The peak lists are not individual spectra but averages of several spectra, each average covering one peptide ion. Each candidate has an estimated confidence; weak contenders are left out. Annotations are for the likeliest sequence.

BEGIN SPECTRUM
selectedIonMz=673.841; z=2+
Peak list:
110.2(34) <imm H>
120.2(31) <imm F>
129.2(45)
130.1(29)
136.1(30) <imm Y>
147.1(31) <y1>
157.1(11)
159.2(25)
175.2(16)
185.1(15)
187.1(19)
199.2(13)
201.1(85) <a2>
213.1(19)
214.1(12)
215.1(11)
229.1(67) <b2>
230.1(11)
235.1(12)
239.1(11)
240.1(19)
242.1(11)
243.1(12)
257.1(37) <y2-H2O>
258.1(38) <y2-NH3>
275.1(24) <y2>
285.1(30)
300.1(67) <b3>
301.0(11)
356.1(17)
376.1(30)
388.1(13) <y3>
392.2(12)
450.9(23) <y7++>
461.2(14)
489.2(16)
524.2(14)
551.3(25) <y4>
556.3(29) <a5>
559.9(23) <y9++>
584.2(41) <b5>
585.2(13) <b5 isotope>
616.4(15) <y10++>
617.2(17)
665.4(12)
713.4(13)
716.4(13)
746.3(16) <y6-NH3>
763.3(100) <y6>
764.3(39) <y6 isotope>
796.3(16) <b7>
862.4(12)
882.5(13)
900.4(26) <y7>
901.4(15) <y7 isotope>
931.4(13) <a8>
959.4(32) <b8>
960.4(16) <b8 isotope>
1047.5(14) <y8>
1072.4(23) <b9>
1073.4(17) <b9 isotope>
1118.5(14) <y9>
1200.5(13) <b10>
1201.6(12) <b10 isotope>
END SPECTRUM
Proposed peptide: DLAFHPDYLQK
Certainty: secure
Mods: none | Calculated mass: 1345.6667 Da | Share of listed intensity explained: 66% | Residues whose order the peaks leave open: P6-D7

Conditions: Organism of origin: Zea mays. The fragmentation method was HCD. The fragment scans are low resolution (about ±0.5 m/z).